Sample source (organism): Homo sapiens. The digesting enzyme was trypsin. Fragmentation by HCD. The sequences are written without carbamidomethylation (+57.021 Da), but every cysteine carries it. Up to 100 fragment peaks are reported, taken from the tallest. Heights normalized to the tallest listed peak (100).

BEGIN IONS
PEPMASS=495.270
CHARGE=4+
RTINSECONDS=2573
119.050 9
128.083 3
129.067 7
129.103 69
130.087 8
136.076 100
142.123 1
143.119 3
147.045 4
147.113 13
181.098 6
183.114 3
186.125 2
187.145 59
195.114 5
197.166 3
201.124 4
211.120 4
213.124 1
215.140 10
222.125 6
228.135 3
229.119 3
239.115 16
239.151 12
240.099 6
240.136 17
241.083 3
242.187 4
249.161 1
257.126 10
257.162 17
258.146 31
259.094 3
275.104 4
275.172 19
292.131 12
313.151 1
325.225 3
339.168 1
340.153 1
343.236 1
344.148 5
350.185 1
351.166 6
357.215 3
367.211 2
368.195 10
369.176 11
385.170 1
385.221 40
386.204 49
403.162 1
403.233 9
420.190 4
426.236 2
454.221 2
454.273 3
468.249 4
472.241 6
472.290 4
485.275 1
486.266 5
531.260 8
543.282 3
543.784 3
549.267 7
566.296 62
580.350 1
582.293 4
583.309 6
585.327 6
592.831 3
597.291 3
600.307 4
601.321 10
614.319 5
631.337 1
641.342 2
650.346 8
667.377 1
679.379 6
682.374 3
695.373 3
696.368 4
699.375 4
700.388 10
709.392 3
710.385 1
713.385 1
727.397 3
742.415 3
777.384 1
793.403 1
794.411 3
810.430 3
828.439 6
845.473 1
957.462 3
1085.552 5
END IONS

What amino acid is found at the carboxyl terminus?
That is lysine (K).

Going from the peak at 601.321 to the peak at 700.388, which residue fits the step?
The gap comes to 99.067. The residue that fits is valine (V), residue mass 99.068.

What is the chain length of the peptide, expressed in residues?
Its length is 16 residues.

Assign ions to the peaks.
147.113	y1
275.172	y2
403.233	y3
566.296	y4
679.379	y5
794.411	y6
215.140	b2
343.236	b3
601.321	b5
700.388	b6
357.215	b9³⁺
592.831	b10²⁺
650.346	b11²⁺
129.103	y1-H2O
130.087	y1-NH3
257.162	y2-H2O
258.146	y2-NH3
385.221	y3-H2O
386.204	y3-NH3
549.267	y4-NH3
777.384	y6-NH3
325.225	b3-H2O
583.309	b5-H2O
682.374	b6-H2O
641.342	b11-H2O²⁺
187.145	a2
201.124	int EV-CO
228.135	int VQ
229.119	int EV
241.083	int EE-H2O
242.187	int LK
257.126	int QQ
259.094	int EE
292.131	int YQ
344.148	int LDD
420.190	int YQQ
472.241	int KLDD
485.275	int EVQK
136.076	imm Y

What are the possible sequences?
1. TLKEEVQKLDDLYQQK - near certain, 99%

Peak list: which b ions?
b2, b3, b5, b6, b9, b10 and b11.